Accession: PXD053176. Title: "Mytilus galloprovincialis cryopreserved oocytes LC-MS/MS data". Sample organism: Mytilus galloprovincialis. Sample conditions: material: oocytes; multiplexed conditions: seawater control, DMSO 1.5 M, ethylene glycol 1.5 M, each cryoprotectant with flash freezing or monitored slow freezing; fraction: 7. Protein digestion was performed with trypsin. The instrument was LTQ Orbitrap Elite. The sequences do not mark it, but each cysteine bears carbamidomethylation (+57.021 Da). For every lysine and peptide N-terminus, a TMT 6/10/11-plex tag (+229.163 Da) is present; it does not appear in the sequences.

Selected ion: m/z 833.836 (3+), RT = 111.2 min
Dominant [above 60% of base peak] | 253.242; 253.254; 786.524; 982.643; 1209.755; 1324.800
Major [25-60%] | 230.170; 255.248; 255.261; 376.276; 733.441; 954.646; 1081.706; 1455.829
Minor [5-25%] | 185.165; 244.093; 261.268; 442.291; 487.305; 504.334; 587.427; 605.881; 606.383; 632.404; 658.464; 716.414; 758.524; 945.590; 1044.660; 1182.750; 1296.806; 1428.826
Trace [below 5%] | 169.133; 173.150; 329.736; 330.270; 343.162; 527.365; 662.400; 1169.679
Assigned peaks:
- 1324.800: b8
- 982.643: b5
- 786.524: b3
- 954.646: a5
- 1081.706: b6
- 230.170: intact tag
- 733.441: y4
- 376.276: y1
- 1455.829: b9
- 758.524: a3
- 504.334: y2
- 945.590: y6
- 716.414: y4-NH3
- 1296.806: a8
- 658.464: b2
- 587.427: b1
- 1044.660: y7
- 605.881: b7²⁺
- 244.093: int. EN
- 442.291: b4²⁺
- 487.305: y2-NH3
- 329.736: b2²⁺
- 343.162: int. VEN
Likeliest peptide: KAQPVVENMVIVQTQK [0.99]
Elemental formula: C103[13C]12H198N25[15N]3O30S
Theoretical neutral mass: 2498.4863 Da
Matched intensity: 64%
Bonds covered: 13 of 15
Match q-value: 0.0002
Source protein: Ribosome-binding protein 1 (MGAL_10B082617, A0A8B6D5B5)
Neutral mass: 2498.486 Da